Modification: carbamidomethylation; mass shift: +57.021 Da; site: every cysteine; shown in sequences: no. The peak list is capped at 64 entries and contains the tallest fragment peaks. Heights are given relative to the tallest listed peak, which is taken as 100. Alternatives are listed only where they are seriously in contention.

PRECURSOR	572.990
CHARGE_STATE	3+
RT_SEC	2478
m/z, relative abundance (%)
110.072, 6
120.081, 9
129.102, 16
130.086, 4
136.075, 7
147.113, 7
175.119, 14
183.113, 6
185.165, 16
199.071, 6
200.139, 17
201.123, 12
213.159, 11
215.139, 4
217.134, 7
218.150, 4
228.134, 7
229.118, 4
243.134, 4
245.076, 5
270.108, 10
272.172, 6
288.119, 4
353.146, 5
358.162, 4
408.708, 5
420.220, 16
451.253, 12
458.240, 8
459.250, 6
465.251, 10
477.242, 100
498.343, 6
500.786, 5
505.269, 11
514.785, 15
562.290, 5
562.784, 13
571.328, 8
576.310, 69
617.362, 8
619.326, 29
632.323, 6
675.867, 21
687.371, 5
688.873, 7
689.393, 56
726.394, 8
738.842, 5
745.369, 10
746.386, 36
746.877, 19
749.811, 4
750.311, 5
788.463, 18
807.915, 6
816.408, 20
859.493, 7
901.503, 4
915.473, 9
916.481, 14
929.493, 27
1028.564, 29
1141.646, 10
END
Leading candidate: KKSDIDEIVLVGGSTR
Reliability: 99%
Elemental formula: C73H129N21O26 | Monoisotopic mass: 1715.9418 Da | Explained intensity: 57% | Cleavages seen: 9 of 15 | Protein match: Endoplasmic reticulum chaperone BiP (HSPA5, P11021) | Order not fixed by the main ion series: S3-D6, G13-T15
Marked peaks:
* 477.24 = y5
* 576.31 = y6
* 689.39 = y7
* 1028.56 = b9
* 929.49 = b8
* 816.41 = b7
* 788.46 = y8
* 185.17 = int. IV-CO
* 129.10 = b2²⁺
* 420.22 = y4
* 514.79 = b9²⁺
* 175.12 = y1
* 201.12 = int. DI-CO
* 213.16 = int. IV
* 1141.65 = b10
* 465.25 = b8²⁺
* 571.33 = b10²⁺
* 687.37 = b6
* 245.08 = int. DE
* 408.71 = b7²⁺
* 358.16 = int. IDE
* 901.50 = a8
* 243.13 = int. EI
* 229.12 = int. DI
* 215.14 = int. EI-CO

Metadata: organism=Homo sapiens. Method used for fragmentation: HCD.